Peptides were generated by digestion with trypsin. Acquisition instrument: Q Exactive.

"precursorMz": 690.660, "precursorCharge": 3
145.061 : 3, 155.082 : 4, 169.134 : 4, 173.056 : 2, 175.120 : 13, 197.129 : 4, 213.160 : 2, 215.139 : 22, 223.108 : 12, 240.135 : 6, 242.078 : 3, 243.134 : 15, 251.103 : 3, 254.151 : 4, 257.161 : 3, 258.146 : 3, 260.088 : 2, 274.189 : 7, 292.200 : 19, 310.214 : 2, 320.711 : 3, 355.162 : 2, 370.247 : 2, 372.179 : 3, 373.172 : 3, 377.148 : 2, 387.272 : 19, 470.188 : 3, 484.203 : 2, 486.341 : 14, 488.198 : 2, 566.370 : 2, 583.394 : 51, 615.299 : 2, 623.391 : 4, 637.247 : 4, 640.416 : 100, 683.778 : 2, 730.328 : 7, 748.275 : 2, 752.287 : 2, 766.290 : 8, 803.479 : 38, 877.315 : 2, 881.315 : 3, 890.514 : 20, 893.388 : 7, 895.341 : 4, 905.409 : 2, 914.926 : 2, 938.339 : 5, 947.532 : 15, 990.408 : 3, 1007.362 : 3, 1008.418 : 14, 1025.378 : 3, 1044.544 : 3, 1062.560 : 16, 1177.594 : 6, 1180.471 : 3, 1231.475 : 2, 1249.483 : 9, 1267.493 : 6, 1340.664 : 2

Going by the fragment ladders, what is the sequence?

With a charge of 3+, the precursor at m/z 690.660 amounts to 2068.958 Da as a neutral molecule.

In the y series, reading runs from the C-terminus and begins at water plus a proton (19.018):
y1 175.120: +156.102 = R
y2 274.189: +99.069 = V
y3 387.272: +113.083 = L/I
y4 486.341: +99.069 = V
y5 583.394: +97.053 = P
y6 640.416: +57.022 = G
y7 803.479: +163.063 = Y
y8 890.514: +87.035 = S
y9 947.532: +57.018 = G
y10 1062.560: +115.028 = D
y11 1177.594: +115.034 = D
Step from the last y ion to MH+: 892.37 = unidentified residues

b series, N-terminal residue first, counted from a proton (1.007):
b2 243.134: +242.127 = a mass that would fit E + L/I, or K + N
b3 372.179: +129.045 = E
b5 615.299: +243.120 = a mass that would fit D + K, or G + W, or R + S
b6 730.328: +115.029 = D
b7 893.388: +163.060 = Y
b8 1008.418: +115.030 = D
b10 1180.471: +172.053 = a mass that would fit D + G
b11 1267.493: +87.022 = S

What the steps support is <242.127>E<243.120>DYDDGSYGPVLVR; they leave the rest open. Leu and Ile weigh the same, so both are written L.

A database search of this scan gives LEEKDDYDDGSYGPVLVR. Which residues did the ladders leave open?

242.127 Da is LE, whose residues add up to 242.127.
243.120 Da is KD, whose residues add up to 243.122.
The whole peptide comes to 2068.959 Da, against 2068.958 measured.

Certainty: firm
Ion assignments:
y6	640.416
y5	583.394
y7	803.479
a2	215.139
y8	890.514
y5++	292.200
y3	387.272
y10	1062.560
b2	243.134
y9	947.532
b8	1008.418
y4	486.341
y1	175.120
int(SY-CO)	223.108
b11-H2O	1249.483
b6	730.328
y2	274.189
b7	893.388
y11	1177.594
b11	1267.493
int(EK-H2O)	240.135
int(PV-CO)	169.134
int(PV)	197.129
int(GP)	155.082
int(GPV)	254.151
y6-NH3	623.391
y6++	320.711
int(DGS-H2O)	242.078
int(EK)	258.146
int(GS)	145.061
y10-H2O	1044.544
int(SY)	251.103
y2-NH3	257.161
b8-H2O	990.408
b3	372.179
b10	1180.471
int(EKD)	373.172
int(EKDD)	488.198
int(DGS)	260.088
y3-NH3	370.247
y5-NH3	566.370
b5	615.299
int(VL)	213.160
int(PVL)	310.214
int(DG)	173.056
int(EKD-H2O)	355.162